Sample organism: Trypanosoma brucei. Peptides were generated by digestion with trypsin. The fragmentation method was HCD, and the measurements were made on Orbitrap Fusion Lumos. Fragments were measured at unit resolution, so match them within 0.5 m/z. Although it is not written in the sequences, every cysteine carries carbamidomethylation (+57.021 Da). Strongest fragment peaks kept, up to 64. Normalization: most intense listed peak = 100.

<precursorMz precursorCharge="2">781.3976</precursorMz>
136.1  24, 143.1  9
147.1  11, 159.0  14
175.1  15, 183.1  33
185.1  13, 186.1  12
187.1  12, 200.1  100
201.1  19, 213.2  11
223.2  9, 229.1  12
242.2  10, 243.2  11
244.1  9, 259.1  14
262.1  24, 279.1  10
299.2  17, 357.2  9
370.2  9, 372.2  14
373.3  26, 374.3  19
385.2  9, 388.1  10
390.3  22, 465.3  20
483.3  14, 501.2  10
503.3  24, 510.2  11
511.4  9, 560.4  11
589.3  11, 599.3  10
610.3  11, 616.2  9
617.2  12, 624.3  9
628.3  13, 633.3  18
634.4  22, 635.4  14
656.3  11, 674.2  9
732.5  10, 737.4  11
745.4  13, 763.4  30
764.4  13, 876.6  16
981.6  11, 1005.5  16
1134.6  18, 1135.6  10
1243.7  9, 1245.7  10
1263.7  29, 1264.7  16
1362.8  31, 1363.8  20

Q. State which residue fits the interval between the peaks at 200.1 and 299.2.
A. Gap 99.1: valine (V), residue mass 99.1.

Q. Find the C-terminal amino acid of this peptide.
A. Lysine, symbol K.

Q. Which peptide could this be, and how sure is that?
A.
1. AQVEEELEMLKDK [very high, 99%]

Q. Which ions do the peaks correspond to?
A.
147.1	y1
183.1	b2-NH3
200.1	b2
262.1	y2
299.2	b3
373.3	y3-NH3 or y6-H2O++
390.3	y3
503.3	y4
634.4	y5
763.4	y6
764.4	y6 M+1
876.6	y7
1005.5	y8
1134.6	y9
1135.6	y9 M+1
1245.7	y10-H2O
1263.7	y10
1264.7	y10 M+1
1362.8	y11
1363.8	y11 M+1

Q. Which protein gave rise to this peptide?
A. 69 kDa paraflagellar rod protein (PFRA, P22225), residues 505 to 517; the same sequence is also encoded elsewhere (other genes: 1).